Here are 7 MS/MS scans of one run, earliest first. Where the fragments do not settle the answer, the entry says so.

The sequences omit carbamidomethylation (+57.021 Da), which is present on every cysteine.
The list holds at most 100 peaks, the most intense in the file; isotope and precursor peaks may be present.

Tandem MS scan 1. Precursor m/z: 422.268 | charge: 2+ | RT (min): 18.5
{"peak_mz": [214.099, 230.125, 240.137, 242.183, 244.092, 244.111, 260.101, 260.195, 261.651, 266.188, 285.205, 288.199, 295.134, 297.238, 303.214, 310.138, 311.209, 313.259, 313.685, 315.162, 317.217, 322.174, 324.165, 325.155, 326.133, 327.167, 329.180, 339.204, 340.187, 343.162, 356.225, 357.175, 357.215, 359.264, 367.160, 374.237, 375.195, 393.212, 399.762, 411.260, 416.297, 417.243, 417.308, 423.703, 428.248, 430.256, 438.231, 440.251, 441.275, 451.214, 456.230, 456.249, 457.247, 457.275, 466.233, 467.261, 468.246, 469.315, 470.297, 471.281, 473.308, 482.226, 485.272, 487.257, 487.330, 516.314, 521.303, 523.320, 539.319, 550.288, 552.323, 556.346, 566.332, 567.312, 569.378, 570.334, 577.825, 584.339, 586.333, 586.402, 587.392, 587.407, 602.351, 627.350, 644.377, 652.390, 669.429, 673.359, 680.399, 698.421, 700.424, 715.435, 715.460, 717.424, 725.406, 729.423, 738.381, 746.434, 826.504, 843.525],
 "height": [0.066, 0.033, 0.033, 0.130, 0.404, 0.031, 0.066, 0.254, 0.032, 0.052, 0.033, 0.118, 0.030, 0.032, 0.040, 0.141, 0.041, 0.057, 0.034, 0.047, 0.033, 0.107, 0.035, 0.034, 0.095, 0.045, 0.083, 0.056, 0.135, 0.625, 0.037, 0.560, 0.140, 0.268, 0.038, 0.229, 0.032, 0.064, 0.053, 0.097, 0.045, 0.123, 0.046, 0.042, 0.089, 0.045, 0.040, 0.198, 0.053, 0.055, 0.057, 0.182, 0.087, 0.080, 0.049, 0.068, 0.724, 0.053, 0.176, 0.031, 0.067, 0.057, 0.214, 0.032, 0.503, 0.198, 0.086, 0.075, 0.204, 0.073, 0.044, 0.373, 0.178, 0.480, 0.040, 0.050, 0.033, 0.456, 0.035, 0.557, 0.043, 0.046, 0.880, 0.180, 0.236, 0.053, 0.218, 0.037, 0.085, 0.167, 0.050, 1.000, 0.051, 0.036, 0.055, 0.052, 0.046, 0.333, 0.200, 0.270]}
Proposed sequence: KIDQVLK - 0.99
Monoisotopic mass: 842.5226 Da; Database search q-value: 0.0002; Observed mass: 842.521 Da
Annotation:
- b2, 242.183
- int. DQ, 244.092
- y2, 260.195
- b3-H2O, 339.204
- b3-NH3, 340.187
- int. DQV, 343.162
- int. IDQ, 357.175
- b3, 357.215
- y3, 359.264
- a4, 457.275
- b4-H2O, 467.261
- b4-NH3, 468.246
- y4-H2O, 469.315
- y4-NH3, 470.297
- b4, 485.272
- y4, 487.330
- a5, 556.346
- b5-H2O, 566.332
- b5-NH3, 567.312
- b5, 584.339
- y5, 602.351
- b6-NH3, 680.399
- y6-NH3, 698.421
- y6, 715.435
- p, 843.525

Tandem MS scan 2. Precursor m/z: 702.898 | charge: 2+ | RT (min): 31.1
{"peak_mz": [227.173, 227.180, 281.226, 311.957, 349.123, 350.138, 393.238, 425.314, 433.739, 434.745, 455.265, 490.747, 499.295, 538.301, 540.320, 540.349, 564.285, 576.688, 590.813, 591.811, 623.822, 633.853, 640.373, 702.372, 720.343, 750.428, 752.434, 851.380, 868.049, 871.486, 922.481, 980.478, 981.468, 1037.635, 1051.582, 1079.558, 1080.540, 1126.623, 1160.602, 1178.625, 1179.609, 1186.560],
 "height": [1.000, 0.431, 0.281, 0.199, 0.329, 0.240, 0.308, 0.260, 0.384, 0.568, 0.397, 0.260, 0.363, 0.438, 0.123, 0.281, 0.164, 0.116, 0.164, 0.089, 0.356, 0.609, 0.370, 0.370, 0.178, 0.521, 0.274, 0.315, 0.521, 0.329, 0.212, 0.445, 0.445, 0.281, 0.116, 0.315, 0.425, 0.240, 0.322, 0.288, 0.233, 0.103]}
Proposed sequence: LLVVDDYAVNRK - 0.90
Monoisotopic mass: 1403.7773 Da; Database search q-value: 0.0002; Observed mass: 1403.781 Da
Annotation:
- b2, 227.173
- int. DYA, 350.138
- b4, 425.314
- y8^2, 490.747
- y4-NH3, 499.295
- b5, 540.349
- y6, 750.428
- y8, 980.478
- y9, 1079.558
- y10-H2O, 1160.602
- y10, 1178.625

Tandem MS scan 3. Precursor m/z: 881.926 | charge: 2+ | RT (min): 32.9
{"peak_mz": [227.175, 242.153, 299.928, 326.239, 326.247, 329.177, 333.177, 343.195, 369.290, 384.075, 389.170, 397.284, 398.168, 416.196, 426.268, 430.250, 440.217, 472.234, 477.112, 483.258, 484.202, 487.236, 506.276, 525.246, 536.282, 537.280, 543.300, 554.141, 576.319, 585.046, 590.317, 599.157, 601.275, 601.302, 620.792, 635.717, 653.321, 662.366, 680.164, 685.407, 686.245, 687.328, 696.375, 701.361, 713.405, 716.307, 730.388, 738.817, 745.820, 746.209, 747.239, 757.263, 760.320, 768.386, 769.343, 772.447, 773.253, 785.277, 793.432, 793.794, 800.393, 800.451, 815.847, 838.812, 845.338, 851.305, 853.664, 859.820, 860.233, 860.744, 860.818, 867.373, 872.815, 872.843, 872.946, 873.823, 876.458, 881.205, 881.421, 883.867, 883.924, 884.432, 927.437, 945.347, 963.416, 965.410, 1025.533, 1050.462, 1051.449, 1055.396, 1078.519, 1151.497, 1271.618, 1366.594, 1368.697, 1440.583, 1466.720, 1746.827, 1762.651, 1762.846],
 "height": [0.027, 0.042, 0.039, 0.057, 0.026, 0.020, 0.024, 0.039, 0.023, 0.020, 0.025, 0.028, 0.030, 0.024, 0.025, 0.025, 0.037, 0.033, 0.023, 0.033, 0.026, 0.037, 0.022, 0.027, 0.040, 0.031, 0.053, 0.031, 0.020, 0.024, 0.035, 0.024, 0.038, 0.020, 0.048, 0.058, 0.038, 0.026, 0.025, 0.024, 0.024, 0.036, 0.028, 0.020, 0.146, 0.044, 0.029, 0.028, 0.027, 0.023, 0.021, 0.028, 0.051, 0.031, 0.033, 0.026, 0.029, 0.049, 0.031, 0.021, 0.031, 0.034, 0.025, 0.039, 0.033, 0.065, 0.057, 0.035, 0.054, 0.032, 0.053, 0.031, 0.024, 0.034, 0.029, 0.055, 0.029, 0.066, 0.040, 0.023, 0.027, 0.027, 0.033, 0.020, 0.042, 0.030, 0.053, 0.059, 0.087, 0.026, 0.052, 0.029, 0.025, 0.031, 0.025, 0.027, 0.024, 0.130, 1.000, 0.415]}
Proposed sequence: LIVACGVSPASSEMADR - 0.90
Monoisotopic mass: 1761.8390 Da; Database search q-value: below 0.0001; Observed mass: 1761.837 Da
Annotation:
- b2, 227.175
- b3, 326.247
- a4, 369.290
- b4, 397.284
- a7, 685.407
- b7, 713.405
- y15-NH3^2, 760.320
- a8, 772.447
- b8, 800.451
- y9, 963.416
- y10, 1050.462
- b13, 1271.618
- y13, 1366.594
- p, 1762.846

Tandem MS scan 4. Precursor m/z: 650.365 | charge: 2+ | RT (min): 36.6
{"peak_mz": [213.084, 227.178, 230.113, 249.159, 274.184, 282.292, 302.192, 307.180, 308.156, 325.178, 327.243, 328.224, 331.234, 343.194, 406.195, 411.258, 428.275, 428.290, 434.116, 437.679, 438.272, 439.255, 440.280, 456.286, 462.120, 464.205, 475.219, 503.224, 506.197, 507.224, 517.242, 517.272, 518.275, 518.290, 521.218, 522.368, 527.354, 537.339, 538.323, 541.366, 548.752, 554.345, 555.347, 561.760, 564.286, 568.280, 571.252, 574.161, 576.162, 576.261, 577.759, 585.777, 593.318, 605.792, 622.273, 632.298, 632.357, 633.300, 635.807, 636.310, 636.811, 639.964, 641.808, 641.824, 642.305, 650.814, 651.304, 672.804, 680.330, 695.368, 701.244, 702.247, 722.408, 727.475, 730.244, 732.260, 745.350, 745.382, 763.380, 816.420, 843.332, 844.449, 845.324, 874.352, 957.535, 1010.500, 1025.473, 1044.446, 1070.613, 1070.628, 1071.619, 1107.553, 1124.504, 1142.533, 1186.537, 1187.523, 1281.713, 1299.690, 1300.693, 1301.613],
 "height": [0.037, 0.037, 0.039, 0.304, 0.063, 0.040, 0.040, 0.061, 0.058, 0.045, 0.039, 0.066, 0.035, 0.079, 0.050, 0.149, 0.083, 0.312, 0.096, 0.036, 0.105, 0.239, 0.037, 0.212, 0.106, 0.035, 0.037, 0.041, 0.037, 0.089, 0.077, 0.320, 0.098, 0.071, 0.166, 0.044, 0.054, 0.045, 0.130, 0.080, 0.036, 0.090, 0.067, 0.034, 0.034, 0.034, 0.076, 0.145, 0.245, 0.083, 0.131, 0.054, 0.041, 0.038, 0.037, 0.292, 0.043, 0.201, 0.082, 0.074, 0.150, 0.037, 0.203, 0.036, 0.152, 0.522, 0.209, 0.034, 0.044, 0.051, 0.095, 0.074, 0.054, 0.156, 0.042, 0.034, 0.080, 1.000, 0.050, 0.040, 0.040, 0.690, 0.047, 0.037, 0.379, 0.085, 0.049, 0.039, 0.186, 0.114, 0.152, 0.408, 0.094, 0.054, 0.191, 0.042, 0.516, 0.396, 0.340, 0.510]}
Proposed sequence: QTLLVIDGGEVR - 0.99
Monoisotopic mass: 1298.7194 Da; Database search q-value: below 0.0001; Observed mass: 1298.715 Da
Annotation:
- b2-NH3, 213.084
- b2, 230.113
- y2, 274.184
- int. TLL, 328.224
- b3, 343.194
- b4-H2O, 438.272
- b4-NH3, 439.255
- y5, 517.272
- y5 isotope, 518.275
- b5-H2O, 537.339
- b5-NH3, 538.323
- y6, 632.298
- y6 isotope, 633.300
- y7, 745.382
- y8, 844.449
- y9, 957.535
- y10, 1070.613
- y10 isotope, 1071.619

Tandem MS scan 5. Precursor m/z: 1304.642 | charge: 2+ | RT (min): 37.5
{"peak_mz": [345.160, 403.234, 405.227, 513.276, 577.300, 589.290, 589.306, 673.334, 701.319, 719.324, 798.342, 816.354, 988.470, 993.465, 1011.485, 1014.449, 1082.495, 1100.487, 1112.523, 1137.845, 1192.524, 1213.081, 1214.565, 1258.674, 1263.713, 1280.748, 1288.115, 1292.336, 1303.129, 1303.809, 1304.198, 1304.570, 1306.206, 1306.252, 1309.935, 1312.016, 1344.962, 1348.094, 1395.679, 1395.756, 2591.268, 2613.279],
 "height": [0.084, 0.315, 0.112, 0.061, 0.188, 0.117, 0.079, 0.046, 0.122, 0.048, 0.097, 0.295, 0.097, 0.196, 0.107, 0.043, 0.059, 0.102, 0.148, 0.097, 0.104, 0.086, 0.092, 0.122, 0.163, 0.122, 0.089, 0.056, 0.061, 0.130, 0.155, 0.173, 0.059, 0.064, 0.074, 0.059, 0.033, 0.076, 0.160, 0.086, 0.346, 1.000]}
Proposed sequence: IAEACGVDGLNLPTHAGLTEADIDR - 0.90
Monoisotopic mass: 2607.2599 Da; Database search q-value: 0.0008; Observed mass: 2607.269 Da
Annotation:
- y3, 403.234
- y5, 589.290
- a7, 673.334
- b7, 701.319
- b8-H2O, 798.342
- b8, 816.354
- b11-H2O, 1082.495
- b11, 1100.487
- y21^2, 1112.523
- y13, 1395.679

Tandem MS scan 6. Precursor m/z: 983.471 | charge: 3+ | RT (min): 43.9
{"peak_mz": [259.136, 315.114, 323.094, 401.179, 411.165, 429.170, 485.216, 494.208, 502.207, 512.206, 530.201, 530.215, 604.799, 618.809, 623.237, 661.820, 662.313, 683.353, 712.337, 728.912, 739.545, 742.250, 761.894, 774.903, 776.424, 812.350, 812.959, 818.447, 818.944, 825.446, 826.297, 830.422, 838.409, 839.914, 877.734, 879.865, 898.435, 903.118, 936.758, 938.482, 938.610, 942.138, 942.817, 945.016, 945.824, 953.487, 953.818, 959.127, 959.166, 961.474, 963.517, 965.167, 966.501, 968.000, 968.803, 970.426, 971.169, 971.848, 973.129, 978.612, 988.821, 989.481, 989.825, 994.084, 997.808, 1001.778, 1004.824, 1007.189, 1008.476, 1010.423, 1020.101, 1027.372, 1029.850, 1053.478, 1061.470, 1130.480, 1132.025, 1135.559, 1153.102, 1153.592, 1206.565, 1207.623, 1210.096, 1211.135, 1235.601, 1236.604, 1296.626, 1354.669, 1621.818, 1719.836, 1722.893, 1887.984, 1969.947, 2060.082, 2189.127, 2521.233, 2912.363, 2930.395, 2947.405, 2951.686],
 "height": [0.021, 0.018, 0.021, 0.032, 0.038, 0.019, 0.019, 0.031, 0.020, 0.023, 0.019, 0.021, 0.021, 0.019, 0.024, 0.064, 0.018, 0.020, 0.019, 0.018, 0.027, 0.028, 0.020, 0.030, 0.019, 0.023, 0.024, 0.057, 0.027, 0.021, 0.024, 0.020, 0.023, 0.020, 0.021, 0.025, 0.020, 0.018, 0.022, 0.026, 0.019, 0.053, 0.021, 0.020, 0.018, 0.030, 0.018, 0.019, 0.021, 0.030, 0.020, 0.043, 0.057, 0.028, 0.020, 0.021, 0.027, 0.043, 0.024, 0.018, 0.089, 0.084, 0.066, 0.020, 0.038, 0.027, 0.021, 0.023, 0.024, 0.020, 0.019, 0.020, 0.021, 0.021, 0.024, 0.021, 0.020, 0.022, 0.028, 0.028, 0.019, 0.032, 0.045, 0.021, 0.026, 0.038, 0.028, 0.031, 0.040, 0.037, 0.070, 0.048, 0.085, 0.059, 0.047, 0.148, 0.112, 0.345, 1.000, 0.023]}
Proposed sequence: ENNATDDETALQFDAERPLSWGLLSR - 0.60
Observed mass: 2947.391 Da
Annotation:
- b4-H2O, 411.165
- b4, 429.170
- b5-H2O, 512.206
- b5, 530.215
- b7-H2O, 742.250
- y7, 818.447
- y21^2, 1210.096
- y16, 1887.984
- y18, 2060.082
- y19, 2189.127

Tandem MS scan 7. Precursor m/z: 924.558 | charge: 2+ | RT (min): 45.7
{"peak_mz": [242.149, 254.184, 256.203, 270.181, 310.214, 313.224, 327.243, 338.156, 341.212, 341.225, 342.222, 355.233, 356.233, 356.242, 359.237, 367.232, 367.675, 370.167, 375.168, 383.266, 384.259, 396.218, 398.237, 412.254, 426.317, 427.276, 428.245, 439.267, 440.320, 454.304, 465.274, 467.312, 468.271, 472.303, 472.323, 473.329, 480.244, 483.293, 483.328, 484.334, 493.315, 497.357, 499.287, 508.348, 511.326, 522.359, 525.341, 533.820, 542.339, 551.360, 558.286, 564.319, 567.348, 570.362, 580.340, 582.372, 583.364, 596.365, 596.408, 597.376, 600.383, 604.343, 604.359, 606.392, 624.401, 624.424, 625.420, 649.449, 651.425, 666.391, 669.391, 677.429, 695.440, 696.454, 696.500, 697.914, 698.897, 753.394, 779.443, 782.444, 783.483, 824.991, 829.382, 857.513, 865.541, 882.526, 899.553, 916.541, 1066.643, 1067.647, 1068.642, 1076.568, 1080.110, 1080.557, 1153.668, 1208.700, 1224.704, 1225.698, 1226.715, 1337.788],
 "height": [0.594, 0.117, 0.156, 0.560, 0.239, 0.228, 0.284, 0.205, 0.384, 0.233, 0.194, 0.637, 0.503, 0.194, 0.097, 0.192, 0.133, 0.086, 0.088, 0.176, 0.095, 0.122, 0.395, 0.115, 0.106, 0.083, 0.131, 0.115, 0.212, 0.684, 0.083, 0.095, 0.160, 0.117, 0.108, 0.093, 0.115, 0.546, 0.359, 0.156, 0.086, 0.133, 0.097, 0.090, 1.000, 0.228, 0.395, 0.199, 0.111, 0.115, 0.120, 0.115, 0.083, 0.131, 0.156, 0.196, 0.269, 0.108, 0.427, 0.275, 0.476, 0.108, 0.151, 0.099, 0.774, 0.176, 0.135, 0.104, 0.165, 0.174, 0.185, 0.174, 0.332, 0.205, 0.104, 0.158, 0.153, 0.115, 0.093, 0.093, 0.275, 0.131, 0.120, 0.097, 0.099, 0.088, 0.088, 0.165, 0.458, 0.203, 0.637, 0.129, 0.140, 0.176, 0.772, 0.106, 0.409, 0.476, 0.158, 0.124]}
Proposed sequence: AVAIVGLASPANAIQLLAR - 0.99
Monoisotopic mass: 1847.0993 Da; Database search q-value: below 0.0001; Observed mass: 1847.101 Da
Annotation:
- b3, 242.149
- int. IVG, 270.181
- b4, 355.233
- y3, 359.237
- int. VAIV, 383.266
- b5, 454.304
- y4, 472.323
- a6, 483.328
- a6 isotope, 484.334
- b6-H2O, 493.315
- b6, 511.326
- y10^2, 533.820
- y5-NH3, 583.364
- a7, 596.408
- y5, 600.383
- y12-NH3^2, 604.343
- b7-H2O, 606.392
- b7, 624.401
- y13^2, 669.391
- b8-H2O, 677.429
- b8, 695.440
- y6-NH3, 696.454
- y14^2, 697.914
- y10, 1066.643
- y10 isotope, 1067.647
- y11, 1153.668
- y12, 1224.704
- y12 isotope, 1225.698
- y13, 1337.788

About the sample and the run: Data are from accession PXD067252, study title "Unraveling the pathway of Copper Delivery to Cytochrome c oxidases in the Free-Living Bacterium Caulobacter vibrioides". The biological source of the sample is Caulobacter vibrioides NA1000. Sample details: strain: NA1000; material: whole cells. Enzyme: trypsin. The mass spectrometer was timsTOF Pro.